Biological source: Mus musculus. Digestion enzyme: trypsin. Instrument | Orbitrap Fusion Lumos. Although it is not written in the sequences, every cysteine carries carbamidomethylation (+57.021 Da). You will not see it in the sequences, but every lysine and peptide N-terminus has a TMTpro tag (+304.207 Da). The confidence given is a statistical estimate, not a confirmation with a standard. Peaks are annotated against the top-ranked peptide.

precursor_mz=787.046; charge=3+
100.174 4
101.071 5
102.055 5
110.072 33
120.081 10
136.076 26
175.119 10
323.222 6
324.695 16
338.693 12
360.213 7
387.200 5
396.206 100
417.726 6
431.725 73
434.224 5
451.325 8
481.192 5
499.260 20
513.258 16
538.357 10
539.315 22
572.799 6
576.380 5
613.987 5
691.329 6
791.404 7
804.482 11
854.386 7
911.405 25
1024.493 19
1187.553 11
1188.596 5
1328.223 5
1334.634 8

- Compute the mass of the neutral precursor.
  The calculation (m/z − 1.00728) × 3 returns 2358.116 Da.

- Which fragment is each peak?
  175.12 (y1 +R), 434.22 (y3 +QM), 691.33 (y5 +QE), 854.39 (y6 +Y), 911.41 (y7 +G), 1024.49 (y8 +L), 1187.55 (y9 +Y), 1334.63 (y10 +F), 539.32 (b2 +FS), 338.69 (b3^2 +H), 791.40 (b4 +D), 396.21 (b4^2), 431.73 (b5^2 +A), 513.26 (b6^2 +Y), 387.20 (b4-18^2), 101.07 (imm. Q), 102.06 (imm. E), 110.07 (imm. H), 120.08 (imm. F), 136.08 (imm. Y)

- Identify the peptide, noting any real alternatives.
  FSHDAYFYLGYQEQMR [almost certain]